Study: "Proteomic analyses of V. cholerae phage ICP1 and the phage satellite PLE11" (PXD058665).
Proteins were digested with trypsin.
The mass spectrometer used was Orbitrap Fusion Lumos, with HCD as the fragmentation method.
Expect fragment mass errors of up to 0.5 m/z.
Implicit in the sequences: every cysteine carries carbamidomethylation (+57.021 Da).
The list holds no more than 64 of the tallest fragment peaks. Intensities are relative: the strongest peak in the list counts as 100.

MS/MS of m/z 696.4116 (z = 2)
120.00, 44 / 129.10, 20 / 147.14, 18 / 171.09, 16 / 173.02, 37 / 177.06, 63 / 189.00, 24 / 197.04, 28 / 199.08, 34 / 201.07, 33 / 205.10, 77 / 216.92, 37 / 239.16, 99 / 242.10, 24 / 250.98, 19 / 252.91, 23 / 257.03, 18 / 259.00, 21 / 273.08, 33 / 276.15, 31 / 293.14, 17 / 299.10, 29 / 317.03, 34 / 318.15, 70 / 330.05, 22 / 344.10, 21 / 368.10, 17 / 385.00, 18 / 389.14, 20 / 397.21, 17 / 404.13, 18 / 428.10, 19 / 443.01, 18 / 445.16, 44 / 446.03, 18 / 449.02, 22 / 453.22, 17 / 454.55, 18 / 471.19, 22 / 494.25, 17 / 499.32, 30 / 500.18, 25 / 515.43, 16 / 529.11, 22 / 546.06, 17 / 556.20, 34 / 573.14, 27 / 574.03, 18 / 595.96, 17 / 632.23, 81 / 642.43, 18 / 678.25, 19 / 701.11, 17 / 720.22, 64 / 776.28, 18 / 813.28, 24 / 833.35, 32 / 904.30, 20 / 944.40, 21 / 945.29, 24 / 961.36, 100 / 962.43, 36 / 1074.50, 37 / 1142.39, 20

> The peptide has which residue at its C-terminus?
Lysine (K).

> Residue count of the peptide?
13 residues long.

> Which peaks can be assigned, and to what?
147.14 (y1 +K) | 317.03 (y3 +GL) | 445.16 (y4 +Q) | 573.14 (y5 +Q) | 720.22 (y6 +F) | 833.35 (y7 +L) | 904.30 (y8 +A) | 961.36 (y9 +G) | 1074.50 (y10 +L) | 205.10 (b2 +GF) | 318.15 (b3 +L) | 129.10 (y1-H2O) | 242.10 (y2-H2O) | 299.10 (y3-H2O) | 428.10 (y4-NH3) | 944.40 (y9-NH3) | 177.06 (a2) | 120.00 (immonium F) | 446.03 (y4 isotope) | 962.43 (y9 isotope)

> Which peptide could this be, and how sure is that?
GFLLGALFQQGLK 99%